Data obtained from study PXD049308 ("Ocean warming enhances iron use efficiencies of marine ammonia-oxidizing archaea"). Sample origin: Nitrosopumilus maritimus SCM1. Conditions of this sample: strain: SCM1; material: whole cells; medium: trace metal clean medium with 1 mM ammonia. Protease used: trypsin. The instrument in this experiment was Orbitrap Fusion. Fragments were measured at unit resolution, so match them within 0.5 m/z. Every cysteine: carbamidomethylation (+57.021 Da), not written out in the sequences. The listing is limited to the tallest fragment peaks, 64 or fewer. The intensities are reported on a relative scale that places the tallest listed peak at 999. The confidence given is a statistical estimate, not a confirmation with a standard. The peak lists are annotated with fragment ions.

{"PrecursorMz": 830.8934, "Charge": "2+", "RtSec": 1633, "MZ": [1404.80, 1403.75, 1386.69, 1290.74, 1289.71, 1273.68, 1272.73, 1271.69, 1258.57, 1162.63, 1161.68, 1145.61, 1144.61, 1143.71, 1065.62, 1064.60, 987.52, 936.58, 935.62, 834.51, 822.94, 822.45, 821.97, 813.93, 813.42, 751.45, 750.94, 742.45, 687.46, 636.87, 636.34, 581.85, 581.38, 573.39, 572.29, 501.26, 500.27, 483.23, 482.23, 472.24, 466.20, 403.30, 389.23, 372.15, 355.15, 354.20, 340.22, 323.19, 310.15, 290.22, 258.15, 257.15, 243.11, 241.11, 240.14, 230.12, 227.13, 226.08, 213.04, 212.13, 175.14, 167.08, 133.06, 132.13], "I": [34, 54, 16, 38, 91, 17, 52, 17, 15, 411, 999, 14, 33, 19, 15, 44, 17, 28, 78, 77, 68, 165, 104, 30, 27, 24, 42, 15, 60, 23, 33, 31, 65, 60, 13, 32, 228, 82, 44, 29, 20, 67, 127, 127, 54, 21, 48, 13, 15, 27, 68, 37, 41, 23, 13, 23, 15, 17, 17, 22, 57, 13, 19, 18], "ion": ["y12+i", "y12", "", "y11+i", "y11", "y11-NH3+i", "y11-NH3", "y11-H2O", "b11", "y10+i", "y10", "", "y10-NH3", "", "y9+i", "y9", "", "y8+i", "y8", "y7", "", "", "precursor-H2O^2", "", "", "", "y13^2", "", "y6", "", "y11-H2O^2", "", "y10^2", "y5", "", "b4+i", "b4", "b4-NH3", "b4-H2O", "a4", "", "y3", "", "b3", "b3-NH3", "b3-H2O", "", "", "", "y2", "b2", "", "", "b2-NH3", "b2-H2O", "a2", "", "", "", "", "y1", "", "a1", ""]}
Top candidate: CPNQPETFNGILDR
Conf.: 0.99
PTMs: only the fixed ones; Bond coverage: 12 of 13; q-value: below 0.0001; Protein match: AAA ATPase containing von Willebrand factor type A (VWA) domain (Nmar_1528, A9A4X0); Observed mass: 1659.772 Da; Order taken from the database: G10-I11